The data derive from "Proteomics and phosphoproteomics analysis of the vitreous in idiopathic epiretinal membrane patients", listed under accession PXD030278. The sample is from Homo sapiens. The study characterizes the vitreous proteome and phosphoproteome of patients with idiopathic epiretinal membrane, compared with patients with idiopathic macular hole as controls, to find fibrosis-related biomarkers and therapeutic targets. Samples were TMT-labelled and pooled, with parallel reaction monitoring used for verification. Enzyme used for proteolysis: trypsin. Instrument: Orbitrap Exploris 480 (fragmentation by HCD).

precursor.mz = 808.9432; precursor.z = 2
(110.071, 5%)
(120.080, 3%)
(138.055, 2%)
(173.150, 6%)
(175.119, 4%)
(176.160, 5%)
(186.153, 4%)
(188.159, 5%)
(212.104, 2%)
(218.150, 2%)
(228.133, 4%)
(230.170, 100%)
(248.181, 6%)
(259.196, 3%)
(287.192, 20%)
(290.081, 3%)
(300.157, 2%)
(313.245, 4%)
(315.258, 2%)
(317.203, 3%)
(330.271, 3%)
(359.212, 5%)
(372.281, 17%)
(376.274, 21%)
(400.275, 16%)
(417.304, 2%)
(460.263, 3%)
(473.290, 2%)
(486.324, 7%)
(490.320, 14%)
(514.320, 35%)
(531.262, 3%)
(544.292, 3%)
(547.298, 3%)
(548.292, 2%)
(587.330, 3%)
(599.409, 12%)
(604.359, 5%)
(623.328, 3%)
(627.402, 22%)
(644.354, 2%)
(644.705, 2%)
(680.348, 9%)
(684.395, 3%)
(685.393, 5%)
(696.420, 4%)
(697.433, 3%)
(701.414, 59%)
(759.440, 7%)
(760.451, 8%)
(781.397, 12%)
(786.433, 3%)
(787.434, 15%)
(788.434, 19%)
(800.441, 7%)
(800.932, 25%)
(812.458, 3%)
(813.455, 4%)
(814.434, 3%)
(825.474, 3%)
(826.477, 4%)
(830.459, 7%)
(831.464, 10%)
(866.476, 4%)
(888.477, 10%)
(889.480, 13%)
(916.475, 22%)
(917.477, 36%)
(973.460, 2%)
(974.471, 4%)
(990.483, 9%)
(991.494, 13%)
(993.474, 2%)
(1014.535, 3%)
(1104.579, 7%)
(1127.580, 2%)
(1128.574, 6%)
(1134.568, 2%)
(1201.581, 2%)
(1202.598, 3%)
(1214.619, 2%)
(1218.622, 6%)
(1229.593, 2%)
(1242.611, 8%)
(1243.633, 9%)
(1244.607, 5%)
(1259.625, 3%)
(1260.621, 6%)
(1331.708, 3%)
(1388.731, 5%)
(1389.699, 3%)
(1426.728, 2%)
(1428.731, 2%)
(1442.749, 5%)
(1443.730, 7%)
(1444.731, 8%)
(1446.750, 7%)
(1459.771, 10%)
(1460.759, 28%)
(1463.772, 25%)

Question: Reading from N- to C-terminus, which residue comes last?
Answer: Lysine, i.e. K.

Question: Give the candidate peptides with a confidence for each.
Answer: (tmt)-GLNLC(cam)EPNNK(tmt)
P(correct): 99%

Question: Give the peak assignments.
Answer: 230.17 is intact tag; 259.20 is a1; 287.19 is b1; 372.28 is a2; 376.27 is y1; 400.28 is b2; 473.29 is y2-17; 486.32 is a3; 490.32 is y2; 514.32 is b3; 587.33 is y3-17; 599.41 is a4; 604.36 is y3; 627.40 is b4; 684.40 is y4-17; 701.41 is y4; 759.44 is a5; 787.43 is b5; 800.44 is p-17^2+; 830.46 is y5; 888.48 is a6; 916.48 is b6; 973.46 is y6-17; 990.48 is y6; 1127.58 is b8

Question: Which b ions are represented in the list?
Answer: b1, b2, b3, b4, b5, b6 and b8.

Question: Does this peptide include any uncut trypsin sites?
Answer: The peptide contains none.

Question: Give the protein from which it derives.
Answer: Serotransferrin (TF, P02787), residues 521 to 530.